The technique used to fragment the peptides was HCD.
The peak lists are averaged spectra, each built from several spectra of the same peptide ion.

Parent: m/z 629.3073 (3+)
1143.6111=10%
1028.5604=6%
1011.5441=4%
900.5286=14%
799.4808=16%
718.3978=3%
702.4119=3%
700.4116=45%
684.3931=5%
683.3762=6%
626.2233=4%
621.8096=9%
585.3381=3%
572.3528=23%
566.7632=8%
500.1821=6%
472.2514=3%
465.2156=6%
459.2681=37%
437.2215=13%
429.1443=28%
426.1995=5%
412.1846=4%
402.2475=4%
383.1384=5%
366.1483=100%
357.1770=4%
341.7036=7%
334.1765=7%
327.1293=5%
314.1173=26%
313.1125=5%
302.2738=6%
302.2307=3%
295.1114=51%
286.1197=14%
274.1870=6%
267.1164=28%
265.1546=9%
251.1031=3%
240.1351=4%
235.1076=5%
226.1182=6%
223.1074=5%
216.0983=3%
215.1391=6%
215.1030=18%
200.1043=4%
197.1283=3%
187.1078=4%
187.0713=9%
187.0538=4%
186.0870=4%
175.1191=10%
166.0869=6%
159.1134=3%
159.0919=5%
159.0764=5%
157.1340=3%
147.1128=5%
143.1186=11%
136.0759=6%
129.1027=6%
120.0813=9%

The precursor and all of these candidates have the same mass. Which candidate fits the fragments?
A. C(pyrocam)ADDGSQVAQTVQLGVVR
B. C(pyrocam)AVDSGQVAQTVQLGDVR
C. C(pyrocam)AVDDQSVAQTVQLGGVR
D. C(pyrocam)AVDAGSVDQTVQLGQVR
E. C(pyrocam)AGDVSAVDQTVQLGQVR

Candidate D.

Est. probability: 99%
Annotation:
y1: 175.1191
y2: 274.1870
y3: 402.2475
y4: 459.2681
y5: 572.3528
y6: 700.4116
y7: 799.4808
y8: 900.5286
y10: 1143.6111
b3: 314.1173
b4: 429.1443
b5: 500.1821
b7-18: 626.2233
a2: 187.0538
a3: 286.1197
internal AGS: 216.0983
internal AVDA: 357.1770